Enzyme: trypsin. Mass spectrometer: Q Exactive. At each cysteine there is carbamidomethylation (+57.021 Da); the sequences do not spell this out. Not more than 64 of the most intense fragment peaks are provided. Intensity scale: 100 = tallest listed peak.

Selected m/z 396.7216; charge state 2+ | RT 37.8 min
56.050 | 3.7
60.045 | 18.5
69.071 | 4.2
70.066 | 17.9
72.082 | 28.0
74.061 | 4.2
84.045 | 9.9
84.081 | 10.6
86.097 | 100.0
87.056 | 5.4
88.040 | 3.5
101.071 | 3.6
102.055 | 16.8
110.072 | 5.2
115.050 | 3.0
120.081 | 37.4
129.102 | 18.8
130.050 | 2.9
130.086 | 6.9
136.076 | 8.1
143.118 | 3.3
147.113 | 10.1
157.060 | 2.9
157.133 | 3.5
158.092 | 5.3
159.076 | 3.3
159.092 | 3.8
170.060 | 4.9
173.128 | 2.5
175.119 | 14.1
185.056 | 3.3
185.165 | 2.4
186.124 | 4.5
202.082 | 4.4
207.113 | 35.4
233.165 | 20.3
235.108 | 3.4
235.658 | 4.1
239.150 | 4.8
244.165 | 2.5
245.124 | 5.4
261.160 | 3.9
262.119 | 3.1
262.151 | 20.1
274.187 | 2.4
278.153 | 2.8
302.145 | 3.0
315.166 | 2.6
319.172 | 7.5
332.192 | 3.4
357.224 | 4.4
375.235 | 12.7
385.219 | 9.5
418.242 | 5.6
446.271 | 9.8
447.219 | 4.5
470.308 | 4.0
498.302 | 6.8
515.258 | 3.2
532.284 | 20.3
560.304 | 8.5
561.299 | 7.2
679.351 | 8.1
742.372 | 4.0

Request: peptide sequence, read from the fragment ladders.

The neutral mass of the precursor (m/z 396.7216, 2+) is 791.429 Da.

From the C-terminus, the y series, with water plus one proton (19.018) as its origin:
y1 175.119: +156.101 = R
y2 262.151: +87.032 = S
y3 319.172: +57.021 = G
y4 418.242: +99.070 = V
y5 532.284: +114.042 = N
y6 679.351: +147.067 = F
Whole peptide (MH+) minus the last y ion: 113.08 = L/I

The peptide comes out as IFNVGSR, calculated mass 791.429 Da. Note that the steps do not separate L from I.

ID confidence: 99%
Marked peaks: immonium S at 60.05 | immonium V at 72.08 | immonium L/I at 86.10 | immonium N at 87.06 | immonium F at 120.08 | y1-NH3 at 158.09 | y1 at 175.12 | a2 at 233.17 | y2-NH3 at 245.12 | b2 at 261.16 | int. FN at 262.12 | y2 at 262.15 | y3-NH3 at 302.15 | y3 at 319.17 | y4 at 418.24 | y5-NH3 at 515.26 | y5 at 532.28 | y6 at 679.35